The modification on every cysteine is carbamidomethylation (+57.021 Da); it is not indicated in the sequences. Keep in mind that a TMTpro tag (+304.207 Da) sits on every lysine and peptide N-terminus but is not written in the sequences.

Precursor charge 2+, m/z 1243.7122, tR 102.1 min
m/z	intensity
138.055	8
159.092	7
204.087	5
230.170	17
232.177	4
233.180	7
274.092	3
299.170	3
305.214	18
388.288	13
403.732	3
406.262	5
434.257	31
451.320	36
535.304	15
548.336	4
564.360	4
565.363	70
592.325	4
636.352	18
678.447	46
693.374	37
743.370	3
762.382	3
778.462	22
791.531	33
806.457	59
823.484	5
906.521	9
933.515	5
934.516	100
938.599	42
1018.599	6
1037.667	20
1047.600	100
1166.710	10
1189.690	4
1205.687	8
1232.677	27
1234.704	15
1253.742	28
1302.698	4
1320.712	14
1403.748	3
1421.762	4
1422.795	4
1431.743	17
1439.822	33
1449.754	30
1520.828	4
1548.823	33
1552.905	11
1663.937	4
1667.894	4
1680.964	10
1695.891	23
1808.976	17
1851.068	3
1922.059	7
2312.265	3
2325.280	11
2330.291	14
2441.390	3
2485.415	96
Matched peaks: 159.09 immonium W | 299.17 int(GIQ) | 305.21 whole tag | 406.26 a1 | 434.26 b1 | 451.32 y1 | 535.30 b2 | 548.34 y2-NH3 | 565.36 y2 | 636.35 b3 | 678.45 y3 | 693.37 b4 | 778.46 a5 | 791.53 y4 | 806.46 b5 | 906.52 a6 | 934.52 b6 | 938.60 y5 | 1037.67 y6 | 1047.60 b7 | 1166.71 y7 | 1234.70 prec-H2O^2 | 1253.74 y8 | 1302.70 b9-H2O | 1320.71 b9 | 1421.76 a10 | 1422.80 y9-NH3 | 1431.74 b10-H2O | 1439.82 y9 | 1449.75 b10 | 1520.83 a11 | 1548.82 b11 | 1552.91 y10 | 1663.94 y11-NH3 | 1667.89 a12 | 1680.96 y11 | 1695.89 b12 | 1808.98 b13 | 1851.07 y13 | 1922.06 b14
Best candidate: ETTGIQIWSEVFLINK
P(correct): 99%
Mods: only the fixed ones | Chemical formula: C103[13C]14H186N22[15N]4O32 | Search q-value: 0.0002

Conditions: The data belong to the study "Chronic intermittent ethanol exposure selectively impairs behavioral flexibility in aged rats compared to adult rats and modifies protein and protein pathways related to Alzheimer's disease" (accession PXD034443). Organism(s): Rattus norvegicus. Conditions of this sample: material: hippocampus; time: young adult (8 weeks old at start); tmt mix: ethanol gavage and water gavage rats; fraction: 13. Protease for the digest: trypsin. Instrument: Q Exactive HF.